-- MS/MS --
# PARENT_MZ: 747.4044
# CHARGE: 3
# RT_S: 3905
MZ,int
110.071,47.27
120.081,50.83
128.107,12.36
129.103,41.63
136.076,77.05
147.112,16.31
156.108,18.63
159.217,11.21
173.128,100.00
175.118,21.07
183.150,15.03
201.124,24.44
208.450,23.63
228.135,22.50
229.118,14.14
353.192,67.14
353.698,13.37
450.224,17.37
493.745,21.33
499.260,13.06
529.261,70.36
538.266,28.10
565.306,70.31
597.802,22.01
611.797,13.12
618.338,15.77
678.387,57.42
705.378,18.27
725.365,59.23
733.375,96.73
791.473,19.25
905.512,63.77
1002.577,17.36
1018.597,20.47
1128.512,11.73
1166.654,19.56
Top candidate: DLRNPHPSSAFLNLIGFVSR, firm
Precursor mass error: +2.3 ppm; Intensity explained: 61%; Bonds covered: 10 of 19; Protein match: Biliverdin reductase A (BLVRA, P53004); Position in protein: 26-45; Species: Homo sapiens; Measured neutral mass: 2239.191 Da; Order taken from the database: D1-L2, R3-N4, P5-H6, P7-A10, G16-S19
What each peak is:
- y1, 175.118
- y5, 565.306
- y6, 678.387
- y7, 791.473
- y8, 905.512
- y9, 1018.597
- b2, 229.118
- b4, 499.260
- b6, 733.375
- b10^2+, 538.266
- b11^2+, 611.797
- b13^2+, 725.365
- b8-18^2+, 450.224
- b9-18^2+, 493.745
- b10-18^2+, 529.261
- a2, 201.124
- a6, 705.378
- internal LN, 228.135
- Imm-H, 110.071
- Imm-F, 120.081

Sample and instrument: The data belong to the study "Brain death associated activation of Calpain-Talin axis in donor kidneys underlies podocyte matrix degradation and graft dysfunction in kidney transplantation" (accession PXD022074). The sample derives from Homo sapiens. Experimental condition: run type: fraction series; material: kidney cortex biopsy, pooled; fraction: gel slice 16. Proteolysis was carried out with trypsin. Source instrument: Q Exactive HF.